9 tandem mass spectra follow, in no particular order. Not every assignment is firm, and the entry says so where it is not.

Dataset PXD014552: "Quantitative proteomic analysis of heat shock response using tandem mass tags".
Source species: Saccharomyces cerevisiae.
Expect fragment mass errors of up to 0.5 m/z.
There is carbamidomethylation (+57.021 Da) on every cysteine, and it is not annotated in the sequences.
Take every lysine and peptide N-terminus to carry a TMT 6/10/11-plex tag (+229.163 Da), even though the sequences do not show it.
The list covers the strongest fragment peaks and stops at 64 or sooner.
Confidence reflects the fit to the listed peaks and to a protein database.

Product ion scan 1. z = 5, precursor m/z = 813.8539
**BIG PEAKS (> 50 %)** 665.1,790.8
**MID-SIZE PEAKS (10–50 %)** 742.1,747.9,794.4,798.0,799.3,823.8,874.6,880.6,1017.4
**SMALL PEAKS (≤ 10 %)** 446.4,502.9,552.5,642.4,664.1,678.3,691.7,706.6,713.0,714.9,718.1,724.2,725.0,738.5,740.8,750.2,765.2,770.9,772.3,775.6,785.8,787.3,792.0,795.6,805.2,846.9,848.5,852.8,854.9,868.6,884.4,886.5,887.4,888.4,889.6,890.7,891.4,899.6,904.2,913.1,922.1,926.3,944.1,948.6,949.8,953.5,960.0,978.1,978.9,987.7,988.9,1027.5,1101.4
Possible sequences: {"SLNIDDVDSIIKNFHAEVST[Phospho]PQVLSAKK": "90%", "SLNIDDVDSIIKNFHAEVS[Phospho]TPQVLSAKK": "5%"}
The fragments leave the site open.
Mods: phosphorylation on T20
Theoretical neutral mass: 4064.2370 Da
Precursor error: -1.0 ppm
Source protein: Homocitrate synthase, cytosolic isozyme (LYS20, P48570)
Neutral mass: 4064.233 Da
Fragment matches for the first candidate: 665.1 y8²⁺, 948.6 y13²⁺, 772.3 b5, 887.4 b6, 1101.4 b8, 724.2 b15³⁺, 747.9 b16³⁺, 790.8 b17³⁺, 823.8 b18³⁺, 874.6 y4-NH3, 880.6 b20-H3PO4³⁺, 742.1 b16-H2O³⁺ or b16-NH3³⁺, 799.3 y10²⁺ or y11-H3PO4²⁺, 1017.4 y14²⁺ or b14²⁺, 794.4 precursor-H3PO4⁵⁺, 888.4 b6 iso1

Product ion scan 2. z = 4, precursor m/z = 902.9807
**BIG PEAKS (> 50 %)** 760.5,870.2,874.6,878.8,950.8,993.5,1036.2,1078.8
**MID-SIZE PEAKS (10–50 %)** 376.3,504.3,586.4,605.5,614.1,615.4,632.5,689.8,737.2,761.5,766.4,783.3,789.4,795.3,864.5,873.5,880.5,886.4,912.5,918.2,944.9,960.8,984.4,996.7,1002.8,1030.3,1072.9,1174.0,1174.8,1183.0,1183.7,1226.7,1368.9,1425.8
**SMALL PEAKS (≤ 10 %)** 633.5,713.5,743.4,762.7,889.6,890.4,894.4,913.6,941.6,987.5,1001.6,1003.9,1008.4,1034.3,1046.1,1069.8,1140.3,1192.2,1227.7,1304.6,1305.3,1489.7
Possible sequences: {"SEQSSSS[Phospho]PKRNQLVAASSPQQLQQQK": "35%", "SEQSS[Phospho]SSPKRNQLVAASSPQQLQQQK": "15%", "S[Phospho]EQSSSSPKRNQLVAASSPQQLQQQK": "15%", "SEQS[Phospho]SSSPKRNQLVAASSPQQLQQQK": "10%", "another sequence or form": "25%"}
The fragments leave the site open.
Neutral mass: 3607.894 Da
Fragment matches for the first candidate: 376.3 y1, 504.3 y2, 632.5 y3, 760.5 y4, 873.5 y5, 1001.6 y6, 1226.7 y8, 614.1 y8²⁺, 1034.3 b14²⁺, 1069.8 b15²⁺, 766.4 b17³⁺, 1368.9 b21²⁺, 950.8 b22³⁺, 1489.7 b23²⁺, 993.5 b23³⁺, 1036.2 b24³⁺, 1078.8 b25³⁺, 615.4 y3-NH3, 743.4 y4-NH3, 870.2 y19³⁺ or b20³⁺, 984.4 b7-H2O or b13²⁺, 1304.6 y19²⁺ or b20²⁺, 878.8 precursor-H3PO4⁴⁺, 633.5 y3 iso1, 761.5 y4 iso1, 1227.7 y8 iso1

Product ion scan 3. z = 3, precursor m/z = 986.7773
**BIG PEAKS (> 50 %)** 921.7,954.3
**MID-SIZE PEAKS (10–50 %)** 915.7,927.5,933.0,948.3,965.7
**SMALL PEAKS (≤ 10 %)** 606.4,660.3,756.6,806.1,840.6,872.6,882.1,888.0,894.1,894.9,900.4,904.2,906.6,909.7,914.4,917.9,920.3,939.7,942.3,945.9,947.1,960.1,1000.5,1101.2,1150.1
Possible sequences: no reliable match
Neutral mass: 2957.310 Da

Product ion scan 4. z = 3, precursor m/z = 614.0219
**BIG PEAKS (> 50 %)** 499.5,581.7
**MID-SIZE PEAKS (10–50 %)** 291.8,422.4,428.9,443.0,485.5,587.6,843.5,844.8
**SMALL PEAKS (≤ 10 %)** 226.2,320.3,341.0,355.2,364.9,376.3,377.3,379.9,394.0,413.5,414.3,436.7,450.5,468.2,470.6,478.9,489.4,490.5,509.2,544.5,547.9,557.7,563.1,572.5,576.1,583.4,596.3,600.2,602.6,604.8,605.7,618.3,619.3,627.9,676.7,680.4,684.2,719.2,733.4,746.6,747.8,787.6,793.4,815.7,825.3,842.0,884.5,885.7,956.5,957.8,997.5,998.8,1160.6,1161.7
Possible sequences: {"RLT[Phospho]GFLPQEIK": "99%"}
Mods: phosphorylation on T3
Theoretical neutral mass: 1839.0425 Da
Precursor error: +0.7 ppm
Source protein: Glycogen phosphorylase (GPH1, P06738)
Neutral mass: 1839.044 Da
Fragment matches: 376.3 y1, 489.4 y2, 618.3 y3, 843.5 y5, 422.4 y5²⁺, 956.5 y6, 478.9 y6²⁺, 1160.6 y8, 884.5 b5, 443.0 b5²⁺, 997.5 b6, 499.5 b6²⁺, 291.8 b3-H3PO4²⁺, 320.3 b4-H3PO4²⁺, 394.0 b5-H3PO4²⁺, 450.5 b6-H3PO4²⁺, 563.1 b8-H3PO4²⁺, 581.7 precursor-H3PO4³⁺, 377.3 y1 iso1, 490.5 y2 iso1

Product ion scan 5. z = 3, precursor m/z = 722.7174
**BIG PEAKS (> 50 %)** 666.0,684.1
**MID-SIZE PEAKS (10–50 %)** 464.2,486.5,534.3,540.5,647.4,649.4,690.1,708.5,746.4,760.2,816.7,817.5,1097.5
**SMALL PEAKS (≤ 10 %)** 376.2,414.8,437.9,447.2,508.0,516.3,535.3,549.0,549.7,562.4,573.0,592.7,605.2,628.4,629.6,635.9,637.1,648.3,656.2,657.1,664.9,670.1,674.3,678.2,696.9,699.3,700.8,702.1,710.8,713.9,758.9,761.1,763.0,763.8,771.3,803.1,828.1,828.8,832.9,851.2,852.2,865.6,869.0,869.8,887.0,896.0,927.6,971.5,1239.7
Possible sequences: {"NFHAEVST[Phospho]PQVLSAK": "90%", "NFHAEVS[Phospho]TPQVLSAK": "5%"}
The fragments leave the site open.
Mods: phosphorylation on T8
Theoretical neutral mass: 2165.1288 Da
Precursor error: +0.7 ppm
Source protein: Homocitrate synthase, cytosolic isozyme (LYS20, P48570)
Neutral mass: 2165.130 Da
Fragment matches for the first candidate: 376.2 y1, 534.3 y3, 647.4 y4, 746.4 y5, 971.5 y7, 486.5 y7²⁺, 1239.7 y9, 670.1 y10²⁺, 628.4 b3, 699.3 b4, 464.2 b6²⁺, 760.2 b11²⁺, 816.7 b12²⁺, 896.0 b14²⁺, 516.3 y3-H2O, 1097.5 b8-H3PO4, 549.7 b8-H3PO4²⁺, 887.0 b14-H2O²⁺, 690.1 precursor-H3PO4³⁺, 535.3 y3 iso1, 648.3 y4 iso1

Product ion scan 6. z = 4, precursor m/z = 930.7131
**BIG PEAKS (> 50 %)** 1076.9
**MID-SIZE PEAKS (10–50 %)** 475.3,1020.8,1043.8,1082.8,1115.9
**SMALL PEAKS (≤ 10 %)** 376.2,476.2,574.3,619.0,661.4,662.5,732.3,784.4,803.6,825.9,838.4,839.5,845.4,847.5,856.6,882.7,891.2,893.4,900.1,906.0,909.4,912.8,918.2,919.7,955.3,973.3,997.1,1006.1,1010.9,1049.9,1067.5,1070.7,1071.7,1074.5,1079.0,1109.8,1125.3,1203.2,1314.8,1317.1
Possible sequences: none found
Neutral mass: 3718.823 Da

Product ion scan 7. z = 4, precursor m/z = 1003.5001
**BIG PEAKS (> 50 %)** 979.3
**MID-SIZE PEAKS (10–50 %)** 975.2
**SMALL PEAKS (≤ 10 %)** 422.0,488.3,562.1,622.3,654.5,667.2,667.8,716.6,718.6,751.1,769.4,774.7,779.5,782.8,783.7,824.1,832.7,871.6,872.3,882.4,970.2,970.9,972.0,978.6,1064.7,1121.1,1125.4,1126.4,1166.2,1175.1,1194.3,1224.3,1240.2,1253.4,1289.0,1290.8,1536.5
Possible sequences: unassigned
Neutral mass: 4009.971 Da

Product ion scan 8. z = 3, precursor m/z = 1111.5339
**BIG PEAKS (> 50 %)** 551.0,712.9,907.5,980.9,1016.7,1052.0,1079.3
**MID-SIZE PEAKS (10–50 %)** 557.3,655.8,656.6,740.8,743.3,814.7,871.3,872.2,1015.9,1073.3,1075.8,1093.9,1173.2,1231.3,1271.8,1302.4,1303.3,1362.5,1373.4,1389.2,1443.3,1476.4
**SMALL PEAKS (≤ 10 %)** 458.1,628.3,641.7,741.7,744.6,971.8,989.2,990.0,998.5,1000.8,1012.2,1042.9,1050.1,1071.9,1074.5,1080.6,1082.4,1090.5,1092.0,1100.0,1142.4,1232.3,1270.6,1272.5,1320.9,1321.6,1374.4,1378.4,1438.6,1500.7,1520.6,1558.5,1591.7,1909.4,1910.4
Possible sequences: {"DIVADKPILGFNAFAALES[Phospho]EDEDDEA": "99%"}
Mods: phosphorylation on S19
Theoretical neutral mass: 3331.5791 Da
Precursor error: +0.2 ppm
Source protein: Cap-associated protein CAF20 (CAF20, P12962)
Neutral mass: 3331.580 Da
Fragment matches: 989.2 y8, 1231.3 y10, 1302.4 y11, 1373.4 y12, 1438.6 y24²⁺, 458.1 b2, 557.3 b3, 628.3 b4, 743.3 b5, 551.0 b6²⁺, 655.8 b8²⁺, 712.9 b9²⁺, 740.8 b10²⁺, 814.7 b11²⁺, 871.3 b12²⁺, 907.5 b13²⁺, 980.9 b14²⁺, 1015.9 b15²⁺, 1052.0 b16²⁺, 1320.9 b20²⁺, 1378.4 b21²⁺, 1271.8 b20-H3PO4²⁺, 1042.9 b16-H2O²⁺ or b16-NH3²⁺, 1079.3 precursor-H3PO4³⁺, 990.0 y8 iso1, 1232.3 y10 iso1, 1303.3 y11 iso1, 1374.4 y12 iso1

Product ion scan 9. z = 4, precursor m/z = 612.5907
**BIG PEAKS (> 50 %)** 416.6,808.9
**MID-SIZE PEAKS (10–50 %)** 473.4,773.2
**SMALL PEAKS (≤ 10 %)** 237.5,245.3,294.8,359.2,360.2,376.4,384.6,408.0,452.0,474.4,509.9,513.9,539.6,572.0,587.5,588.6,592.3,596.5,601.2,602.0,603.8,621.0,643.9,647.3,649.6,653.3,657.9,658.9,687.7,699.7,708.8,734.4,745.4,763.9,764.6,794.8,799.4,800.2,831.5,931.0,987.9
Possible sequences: unknown
Neutral mass: 2446.334 Da